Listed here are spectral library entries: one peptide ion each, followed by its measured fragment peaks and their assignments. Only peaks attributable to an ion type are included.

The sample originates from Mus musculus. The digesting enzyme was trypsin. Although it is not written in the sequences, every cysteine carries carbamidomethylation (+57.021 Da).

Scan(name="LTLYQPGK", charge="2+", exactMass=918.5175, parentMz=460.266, mzs=[101.071, 129.102, 130.086, 136.076, 147.113, 187.144, 197.128, 215.139, 301.187, 592.311, 705.393, 806.439], intensities=[21, 60, 20, 100, 45, 54, 25, 37, 88, 18, 29, 18], ion=["Imm-Q", "y1-H2O", "y1-NH3", "Imm-Y", "y1", "a2", "b2-H2O", "b2", "y3", "y5", "y6", "y7"])
Match probability: 0.99

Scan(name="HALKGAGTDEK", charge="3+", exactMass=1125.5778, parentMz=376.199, mzs=[101.071, 102.055, 110.072, 129.066, 129.102, 130.086, 147.113, 181.109, 209.103, 245.150, 258.144, 276.154, 287.134, 289.676, 304.177, 322.188, 359.702, 417.213, 426.220, 549.251, 677.308], intensities=[9, 10, 95, 8, 100, 24, 22, 14, 47, 10, 43, 24, 9, 8, 18, 14, 8, 12, 31, 19, 15], ion=["internal GA-CO", "Imm-E", "Imm-H", "internal GA", "y1-H2O", "y1-NH3", "y1", "a2", "b2", "b5-H2O++", "y2-H2O", "y2", "internal GAGT", "b6++", "b3-H2O", "b3", "b8-H2O++", "b9-H2O++", "b9++", "y5", "y7"])
Match probability: 0.99